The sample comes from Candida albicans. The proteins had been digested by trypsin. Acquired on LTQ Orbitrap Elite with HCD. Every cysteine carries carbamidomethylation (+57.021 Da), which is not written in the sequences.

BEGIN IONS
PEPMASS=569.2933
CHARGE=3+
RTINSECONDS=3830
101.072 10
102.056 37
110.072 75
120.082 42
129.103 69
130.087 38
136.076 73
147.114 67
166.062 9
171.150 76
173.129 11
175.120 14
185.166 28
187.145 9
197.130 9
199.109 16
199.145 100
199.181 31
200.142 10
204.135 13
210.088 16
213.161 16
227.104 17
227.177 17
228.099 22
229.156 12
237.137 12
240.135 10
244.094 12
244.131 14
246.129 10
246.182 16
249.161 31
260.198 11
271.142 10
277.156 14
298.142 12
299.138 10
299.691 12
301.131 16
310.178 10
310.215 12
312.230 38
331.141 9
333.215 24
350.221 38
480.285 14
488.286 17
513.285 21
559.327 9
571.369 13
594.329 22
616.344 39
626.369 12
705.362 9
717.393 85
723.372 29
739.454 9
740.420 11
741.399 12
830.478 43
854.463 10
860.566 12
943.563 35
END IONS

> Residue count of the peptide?
Residues: 14.

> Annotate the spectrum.
147.114 y1 +K | 246.182 y2 +V | 333.215 y3 +S | 480.285 y4 +F | 594.329 y5 +N | 723.372 y6 +E | 213.161 b2 +LV | 350.221 b3 +H | 513.285 b4 +Y | 626.369 b5 +L | 740.420 b6 +N | 854.463 b7 +N | 129.103 y1-H2O | 130.087 y1-NH3 | 229.156 y2-NH3 | 705.362 y6-H2O | 185.166 a2 | 102.056 immonium E | 110.072 immonium H | 120.082 immonium F | 136.076 immonium Y

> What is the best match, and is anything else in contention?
{"LVHYLNNEENFSVK": "99%"}

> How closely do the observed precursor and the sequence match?
The mass error is +6.4 ppm, as the calculated m/z is 569.2897.

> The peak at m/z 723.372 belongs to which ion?
Ion y6 is the peak at m/z 723.372: the last 6 residues (ENFSVK), charge 1+.